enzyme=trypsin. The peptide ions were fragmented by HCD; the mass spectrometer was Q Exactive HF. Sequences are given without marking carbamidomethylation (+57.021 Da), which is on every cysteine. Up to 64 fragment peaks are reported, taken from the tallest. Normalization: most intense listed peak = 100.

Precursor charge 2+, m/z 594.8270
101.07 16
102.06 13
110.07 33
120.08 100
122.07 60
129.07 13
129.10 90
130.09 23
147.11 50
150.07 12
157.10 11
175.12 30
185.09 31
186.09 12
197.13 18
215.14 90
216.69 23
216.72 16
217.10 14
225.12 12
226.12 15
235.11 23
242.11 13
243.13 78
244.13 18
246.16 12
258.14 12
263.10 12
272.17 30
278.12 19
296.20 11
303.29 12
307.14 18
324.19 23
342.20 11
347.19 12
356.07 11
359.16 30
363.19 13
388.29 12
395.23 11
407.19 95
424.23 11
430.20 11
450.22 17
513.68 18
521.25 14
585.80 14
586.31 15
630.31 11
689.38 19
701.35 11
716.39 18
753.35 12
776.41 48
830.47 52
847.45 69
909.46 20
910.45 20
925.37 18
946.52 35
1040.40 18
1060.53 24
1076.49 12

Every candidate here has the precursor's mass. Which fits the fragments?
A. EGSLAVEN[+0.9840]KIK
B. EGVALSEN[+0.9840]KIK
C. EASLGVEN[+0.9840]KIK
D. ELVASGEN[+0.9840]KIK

Chosen: D (ELVASGEN[+0.9840]KIK). Series b and y, matched ions: 2 for A, 2 for B, 2 for C and 9 for D.

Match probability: 95%
Assigned peaks: 129.10 -> y1-H2O, 215.14 -> a2, 243.13 -> b2, 847.45 -> y8, 147.11 -> y1, 776.41 -> y7, 946.52 -> y9, 130.09 -> y1-NH3, 324.19 -> b3-H2O, 689.38 -> y6, 586.31 -> precursor-NH3 2+, 102.06 -> a1, 388.29 -> y3, 258.14 -> VAS internal, 225.12 -> b2-H2O, 424.23 -> y8 2+, 395.23 -> b4-H2O, 342.20 -> b3